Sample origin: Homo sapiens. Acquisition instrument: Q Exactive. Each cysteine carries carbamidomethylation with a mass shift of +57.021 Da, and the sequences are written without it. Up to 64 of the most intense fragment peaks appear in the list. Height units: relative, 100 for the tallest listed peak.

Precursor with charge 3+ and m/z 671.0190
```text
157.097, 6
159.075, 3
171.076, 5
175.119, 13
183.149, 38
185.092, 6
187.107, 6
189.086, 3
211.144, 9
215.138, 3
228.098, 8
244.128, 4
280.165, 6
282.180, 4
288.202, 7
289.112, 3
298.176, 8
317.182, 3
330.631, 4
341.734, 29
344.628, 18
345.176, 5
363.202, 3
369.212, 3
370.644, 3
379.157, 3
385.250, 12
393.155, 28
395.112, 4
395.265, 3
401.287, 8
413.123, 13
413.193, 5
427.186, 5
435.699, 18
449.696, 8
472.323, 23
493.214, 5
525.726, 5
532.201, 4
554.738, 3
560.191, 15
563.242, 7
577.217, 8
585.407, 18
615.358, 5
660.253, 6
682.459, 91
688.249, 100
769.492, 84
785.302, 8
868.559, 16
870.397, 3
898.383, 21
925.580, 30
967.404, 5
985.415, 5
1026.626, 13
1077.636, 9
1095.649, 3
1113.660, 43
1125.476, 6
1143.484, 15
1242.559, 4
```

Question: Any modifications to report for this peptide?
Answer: No modification to report.

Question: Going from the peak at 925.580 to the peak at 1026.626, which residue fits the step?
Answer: The gap comes to 101.046. The residue that fits is threonine (T), residue mass 101.048.

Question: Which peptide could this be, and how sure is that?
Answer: CDHFQPISTGVSPLALIR (prob. 99%)

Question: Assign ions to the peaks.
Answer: 175.12 -> y1, 288.20 -> y2, 401.29 -> y3, 472.32 -> y4, 585.41 -> y5, 682.46 -> y6, 341.73 -> y6^2+, 769.49 -> y7, 385.25 -> y7^2+, 868.56 -> y8, 925.58 -> y9, 1026.63 -> y10, 1113.66 -> y11, 413.12 -> b3, 560.19 -> b4, 688.25 -> b5, 344.63 -> b5^2+, 785.30 -> b6, 393.16 -> b6^2+, 898.38 -> b7, 449.70 -> b7^2+, 985.42 -> b8, 493.21 -> b8^2+, 1143.48 -> b10, 1242.56 -> b11, 1095.65 -> y11-18, 395.11 -> b3-18, 967.40 -> b8-18, 1125.48 -> b10-18, 563.24 -> b10-18^2+, 532.20 -> a4, 660.25 -> a5, 870.40 -> a7, 157.10 -> internal GV, 159.08 -> internal TG, 171.08 -> internal ST-18, 183.15 -> internal PI-28, 185.09 -> internal SP, 187.11 -> internal VS, 189.09 -> internal ST, 211.14 -> internal PI, 244.13 -> internal GVS, 280.17 -> internal PIS-18, 282.18 -> internal PLA, 298.18 -> internal PIS, 345.18 -> internal STGV, 369.21 -> internal SPLA, 395.27 -> internal PLAL, 413.19 -> internal HFQ

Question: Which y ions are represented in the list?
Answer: y1, y2, y3, y4, y5, y6, y7, y8, y9, y10 and y11.

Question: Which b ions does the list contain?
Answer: b3, b4, b5, b6, b7, b8, b10 and b11.

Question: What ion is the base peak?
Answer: m/z 688.249 is identified as b5, representing the first 5 residues (CDHFQ), charge 1+.

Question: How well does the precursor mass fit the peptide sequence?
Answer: That is an error of -0.3 ppm, since the calculated m/z is 671.0192.